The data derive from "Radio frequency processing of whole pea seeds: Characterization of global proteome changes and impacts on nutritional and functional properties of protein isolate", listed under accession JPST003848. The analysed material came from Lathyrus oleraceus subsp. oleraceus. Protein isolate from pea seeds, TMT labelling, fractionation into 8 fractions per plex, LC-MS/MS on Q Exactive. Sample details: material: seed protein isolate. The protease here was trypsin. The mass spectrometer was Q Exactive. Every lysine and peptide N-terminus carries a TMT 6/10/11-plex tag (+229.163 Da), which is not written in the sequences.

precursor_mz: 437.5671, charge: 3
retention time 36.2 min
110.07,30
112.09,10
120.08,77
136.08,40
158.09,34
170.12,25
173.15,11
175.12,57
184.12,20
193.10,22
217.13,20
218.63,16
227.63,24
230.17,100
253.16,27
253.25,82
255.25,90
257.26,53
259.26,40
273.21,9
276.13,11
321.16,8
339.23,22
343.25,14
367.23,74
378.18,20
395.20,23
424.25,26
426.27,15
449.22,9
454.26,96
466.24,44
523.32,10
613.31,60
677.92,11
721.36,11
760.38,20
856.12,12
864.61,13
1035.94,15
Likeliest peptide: HSPFFAGYR
Assignment confidence: 0.99
Modified residues: only the fixed ones
Molecular formula: C60[13C]4H88N15[15N]O14
Monoisotopic mass: 1309.6770 Da
Mass error: +1.8 ppm
Intensity explained: 63%
Backbone bonds with an ion: 7 of 8
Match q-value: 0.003
Observed mass: 1309.679 Da
Assigned peaks: 110.07 is imm. H | 112.09 is imm. R-NH3 | 120.08 is imm. F | 136.08 is imm. Y | 158.09 is y1-NH3 | 175.12 is y1 | 184.12 is b1²⁺ | 218.63 is b2-H2O²⁺ | 227.63 is b2²⁺ | 230.17 is cleaved tag | 276.13 is int FAG | 321.16 is y2-NH3 | 339.23 is a1 | 367.23 is b1 | 378.18 is y3-NH3 | 395.20 is y3 | 426.27 is a2 | 449.22 is y4-NH3 | 454.26 is b2 | 466.24 is y4 | 523.32 is a3 | 613.31 is y5 | 760.38 is y6